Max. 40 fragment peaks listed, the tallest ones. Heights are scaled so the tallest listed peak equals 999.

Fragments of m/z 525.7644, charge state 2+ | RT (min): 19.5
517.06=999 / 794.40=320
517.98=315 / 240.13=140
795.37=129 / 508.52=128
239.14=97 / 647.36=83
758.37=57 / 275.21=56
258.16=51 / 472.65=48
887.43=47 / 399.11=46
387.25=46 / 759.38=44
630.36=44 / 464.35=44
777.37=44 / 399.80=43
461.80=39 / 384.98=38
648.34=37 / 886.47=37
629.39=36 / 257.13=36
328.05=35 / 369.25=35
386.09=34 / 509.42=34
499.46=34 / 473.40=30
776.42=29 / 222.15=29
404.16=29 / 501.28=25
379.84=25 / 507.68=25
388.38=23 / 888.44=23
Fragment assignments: b2-H2O+ = 239.14 | b2-NH3+ = 240.13 | y2-NH3+ = 258.16 | y2+ = 275.21 | y7++ = 461.80 | y4-NH3+ = 501.28 | prec-H2O++ = 517.06 | y5+ or b5+ = 647.36 | b6-H2O+ = 758.37 | y6-NH3+ = 777.37 | y6+ = 794.40 | y6+ 13C = 795.37 | b7-H2O+ = 886.47 | b7-NH3+ = 887.43 | b7-NH3+ 13C = 888.44
Match: QKFENEQK
Chance of being right: 99%
Alternative assignments: none
PTMs: none; Elemental formula: C45H71N13O16; Bond coverage: 3 of 7; Neutral mass: 1049.514 Da; Stretches of unproven order: F3-E6, Q7-K8

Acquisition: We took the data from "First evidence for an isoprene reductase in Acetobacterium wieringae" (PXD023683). Sample details: organism: enrichment culture (Acetobacterium wieringae and Comamonas sp.); material: cells; medium: H2/bicarbonate minimal medium; treatment: no isoprene; time: 10 days. Cleavage enzyme: trypsin. Instrument used: Orbitrap Fusion Lumos. Fragmentation used: HCD. Fragments were measured at unit resolution, so match them within 0.5 m/z.